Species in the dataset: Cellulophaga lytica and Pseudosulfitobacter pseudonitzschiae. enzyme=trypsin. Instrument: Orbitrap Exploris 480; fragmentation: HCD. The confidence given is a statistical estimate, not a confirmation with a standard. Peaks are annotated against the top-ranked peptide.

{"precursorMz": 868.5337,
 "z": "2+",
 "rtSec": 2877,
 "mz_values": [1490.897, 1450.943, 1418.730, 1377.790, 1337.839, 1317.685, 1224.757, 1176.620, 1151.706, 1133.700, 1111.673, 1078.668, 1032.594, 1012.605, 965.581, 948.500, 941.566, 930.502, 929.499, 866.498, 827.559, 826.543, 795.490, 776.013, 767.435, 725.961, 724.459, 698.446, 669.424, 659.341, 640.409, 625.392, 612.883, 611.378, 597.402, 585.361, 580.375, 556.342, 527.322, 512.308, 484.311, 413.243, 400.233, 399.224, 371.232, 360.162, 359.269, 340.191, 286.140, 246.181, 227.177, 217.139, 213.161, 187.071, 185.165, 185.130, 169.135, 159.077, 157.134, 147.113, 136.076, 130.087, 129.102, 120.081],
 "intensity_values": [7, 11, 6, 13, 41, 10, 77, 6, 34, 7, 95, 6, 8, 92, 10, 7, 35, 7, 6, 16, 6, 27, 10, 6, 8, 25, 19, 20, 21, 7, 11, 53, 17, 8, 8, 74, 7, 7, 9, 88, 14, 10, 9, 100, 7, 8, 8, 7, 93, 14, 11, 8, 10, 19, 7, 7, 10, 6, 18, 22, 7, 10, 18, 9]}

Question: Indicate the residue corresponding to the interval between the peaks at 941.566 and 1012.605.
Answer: That is a gap of 71.039, so it matches alanine (A) (residue mass 71.037).

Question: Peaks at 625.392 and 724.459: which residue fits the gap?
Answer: The distance between the peaks is 99.067, which fits the residue mass of valine (V), 99.068.

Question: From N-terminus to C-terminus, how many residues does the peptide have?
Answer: 16 residues long.

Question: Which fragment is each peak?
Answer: 147.11 [y1+ +K], 246.18 [y2+ +V], 359.27 [y3+ +L], 585.36 [y5+ +PE], 698.45 [y6+ +L], 826.54 [y7+ +K], 941.57 [y8+ +D], 1012.61 [y9+ +A], 1111.67 [y10+ +V], 556.34 [y10++], 1224.76 [y11+ +L], 612.88 [y11++], 1337.84 [y12+ +L], 669.42 [y12++], 725.96 [y13++ +L], 187.07 [b2+ +DA], 286.14 [b3+ +V], 399.22 [b4+ +L], 512.31 [b5+ +L], 625.39 [b6+ +L], 724.46 [b7+ +V], 795.49 [b8+ +A], 1151.71 [b11+ +DKL], 1377.79 [b13+ +PE], 1490.90 [b14+ +L], 129.10 [y1-H2O+], 130.09 [y1-NH3+], 1133.70 [b11-H2O+], 159.08 [a2+], 484.31 [a5+], 597.40 [a6+], 185.17 [internal VL-CO], 213.16 [internal VL], 227.18 [internal LL]

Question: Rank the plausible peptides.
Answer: DAVLLLVADKLPELVK
Probability: 0.99
Other contenders: none found

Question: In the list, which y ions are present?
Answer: y1, y2, y3, y5, y6, y7, y8, y9, y10, y11, y12 and y13.

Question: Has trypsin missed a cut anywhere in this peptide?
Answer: Yes: after K10 (1 in all).

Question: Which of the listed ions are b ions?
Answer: b2, b3, b4, b5, b6, b7, b8, b11, b13 and b14.

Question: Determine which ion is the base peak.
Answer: At m/z 399.224: b4+, corresponding to the first 4 residues (DAVL), charge 1+.